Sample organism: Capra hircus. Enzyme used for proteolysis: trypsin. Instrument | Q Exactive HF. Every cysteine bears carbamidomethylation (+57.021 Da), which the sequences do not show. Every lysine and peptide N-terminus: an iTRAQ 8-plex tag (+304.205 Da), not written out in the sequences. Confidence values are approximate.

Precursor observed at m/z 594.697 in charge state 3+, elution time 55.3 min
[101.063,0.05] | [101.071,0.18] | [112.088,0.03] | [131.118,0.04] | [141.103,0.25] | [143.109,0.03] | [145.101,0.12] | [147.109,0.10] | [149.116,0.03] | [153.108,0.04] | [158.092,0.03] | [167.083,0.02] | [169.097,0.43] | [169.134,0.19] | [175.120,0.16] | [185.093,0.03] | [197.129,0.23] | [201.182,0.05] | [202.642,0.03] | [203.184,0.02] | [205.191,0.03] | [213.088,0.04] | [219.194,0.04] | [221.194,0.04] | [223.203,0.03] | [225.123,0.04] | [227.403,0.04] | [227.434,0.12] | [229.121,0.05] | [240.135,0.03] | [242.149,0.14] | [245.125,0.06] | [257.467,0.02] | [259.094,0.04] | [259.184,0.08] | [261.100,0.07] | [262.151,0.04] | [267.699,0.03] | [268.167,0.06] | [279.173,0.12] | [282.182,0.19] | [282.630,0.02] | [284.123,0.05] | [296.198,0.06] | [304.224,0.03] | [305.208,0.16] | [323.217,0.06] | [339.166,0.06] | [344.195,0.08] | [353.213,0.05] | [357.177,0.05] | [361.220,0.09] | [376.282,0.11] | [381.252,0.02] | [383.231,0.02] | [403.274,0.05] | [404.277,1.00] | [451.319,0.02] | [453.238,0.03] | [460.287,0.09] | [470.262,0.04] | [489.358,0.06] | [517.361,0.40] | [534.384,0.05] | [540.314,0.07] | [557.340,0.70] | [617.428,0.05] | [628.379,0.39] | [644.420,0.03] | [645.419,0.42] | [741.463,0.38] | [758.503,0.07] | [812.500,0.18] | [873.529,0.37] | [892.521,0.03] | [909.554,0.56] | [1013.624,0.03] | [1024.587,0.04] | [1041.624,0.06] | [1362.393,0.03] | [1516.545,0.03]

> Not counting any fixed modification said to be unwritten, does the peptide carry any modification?
No, nothing to report.

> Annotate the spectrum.
y1 +R 175.120
y2 +S 262.151
y3 +V 361.220
y4 +V 460.287
y5 +P 557.340
y5^2 279.173
y6 +A 628.379
y7 +L 741.463
y8 +A 812.500
y9 +P 909.554
y10 +D 1024.587
b1 +V 404.277
b2 +L 517.361
b3 +Q 645.419
b4 +L 758.503
b5 +D 873.529
b7 +PA 1041.624
y1-NH3 158.092
y2-NH3 245.125
y3-NH3 344.195
y5-NH3 540.314
y9-NH3 892.521
a1 376.282
a3 617.428
a7 1013.624
int(PA-CO) 141.103
int(PA) 169.097
int(PV-CO) 169.134
int(DP-CO) 185.093
int(PV) 197.129
int(DP) 213.088
int(LQ) 242.149
int(APV) 268.167
int(PAL) 282.182
int(DPA) 284.123
int(PVV) 296.198
int(QLD) 357.177
int(LAPV) 381.252
int(PVVS) 383.231
int(LQLD) 470.262
imm. Q 101.071
imm. R-NH3 112.088

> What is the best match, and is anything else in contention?
VLQLDPALAPVVSR, high, 99%

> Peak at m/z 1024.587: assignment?
m/z 1024.587 is y10: the last 10 residues (DPALAPVVSR), charge 1+.

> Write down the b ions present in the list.
b1, b2, b3, b4, b5 and b7.

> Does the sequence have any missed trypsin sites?
No, none.